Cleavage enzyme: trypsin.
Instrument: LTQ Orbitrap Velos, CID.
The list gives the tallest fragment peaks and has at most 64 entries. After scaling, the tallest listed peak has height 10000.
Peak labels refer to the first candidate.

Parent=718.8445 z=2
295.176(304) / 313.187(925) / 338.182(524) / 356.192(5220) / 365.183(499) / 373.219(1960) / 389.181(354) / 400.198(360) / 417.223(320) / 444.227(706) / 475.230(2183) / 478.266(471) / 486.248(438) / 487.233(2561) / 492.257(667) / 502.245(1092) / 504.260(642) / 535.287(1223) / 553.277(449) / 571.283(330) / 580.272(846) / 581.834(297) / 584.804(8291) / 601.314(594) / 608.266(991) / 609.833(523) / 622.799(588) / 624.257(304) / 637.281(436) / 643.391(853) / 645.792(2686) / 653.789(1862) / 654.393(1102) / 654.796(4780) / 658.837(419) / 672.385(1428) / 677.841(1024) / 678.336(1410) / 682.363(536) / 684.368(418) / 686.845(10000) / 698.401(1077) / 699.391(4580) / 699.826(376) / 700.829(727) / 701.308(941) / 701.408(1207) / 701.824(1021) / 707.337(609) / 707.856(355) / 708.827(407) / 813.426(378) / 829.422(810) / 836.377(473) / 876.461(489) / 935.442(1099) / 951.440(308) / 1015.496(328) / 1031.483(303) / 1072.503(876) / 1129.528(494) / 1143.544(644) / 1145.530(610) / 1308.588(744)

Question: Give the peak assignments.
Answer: 365.183: y_3+ +AM[Oxidation]K | 502.245: y_4+ +H | 601.314: y_5+ +V | 829.422: y_7+ +EV | 1031.483: y_9+ +SD | 1145.530: y_10+ +N | 1308.588: y_11+ +Y | 654.796: y_11++ | 608.266: b_5+ | 836.377: b_7+ +EV | 935.442: b_8+ +V | 1072.503: b_9+ +H | 1143.544: b_10+ +A | 645.792: b_11++ +M[Oxidation] | 622.799: y_11-CH4SO++ | 389.181: b_3-NH3+ | 475.230: b_4-H2O+ | 637.281: b_11-NH3++ | 580.272: a_5+ | 686.845: p-CH4SO++

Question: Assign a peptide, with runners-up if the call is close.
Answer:
1) KYNSDEVVHAM[Oxidation]K (0.99)